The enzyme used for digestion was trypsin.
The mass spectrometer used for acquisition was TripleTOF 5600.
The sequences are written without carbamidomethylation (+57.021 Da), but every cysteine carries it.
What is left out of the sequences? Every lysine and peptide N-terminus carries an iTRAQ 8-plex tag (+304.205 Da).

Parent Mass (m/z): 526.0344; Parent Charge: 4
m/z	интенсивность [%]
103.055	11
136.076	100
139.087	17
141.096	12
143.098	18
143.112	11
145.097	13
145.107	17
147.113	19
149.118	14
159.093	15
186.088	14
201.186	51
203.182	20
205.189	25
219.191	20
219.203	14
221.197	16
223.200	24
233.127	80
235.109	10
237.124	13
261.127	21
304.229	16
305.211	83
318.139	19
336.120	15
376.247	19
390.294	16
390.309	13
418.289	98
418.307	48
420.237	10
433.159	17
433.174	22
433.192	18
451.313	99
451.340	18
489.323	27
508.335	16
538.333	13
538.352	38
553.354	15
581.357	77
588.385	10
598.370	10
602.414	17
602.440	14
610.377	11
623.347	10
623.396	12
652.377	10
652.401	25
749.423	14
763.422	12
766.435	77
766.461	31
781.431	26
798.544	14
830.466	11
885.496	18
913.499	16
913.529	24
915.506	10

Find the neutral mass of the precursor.
2100.108 Da, calculated as (m/z − 1.00728) × 4.

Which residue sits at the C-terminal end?
Lysine (K).

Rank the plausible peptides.
IYANFFPYGDASK (high)

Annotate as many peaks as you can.
mz,ion
136.076,immonium Y
305.211,intact tag
336.120,YGD internal
390.309,a1
418.289,b1
451.313,y1
538.352,y2
553.354,a2
581.357,b2
652.401,b3
749.423,b4-NH3
763.422,y5-H2O
766.435,b4
781.431,y5
913.499,b5

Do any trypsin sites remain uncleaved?
None present.

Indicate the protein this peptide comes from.
Neuron-specific calcium-binding protein hippocalcin (HPCA, A0ABI8ANF4), residues 72 to 84; the same sequence is also encoded elsewhere (other genes: 1).

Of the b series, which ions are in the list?
b1, b2, b3, b4 and b5.

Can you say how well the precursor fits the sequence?
A theoretical m/z of 526.0358 puts the error at -2.7 ppm.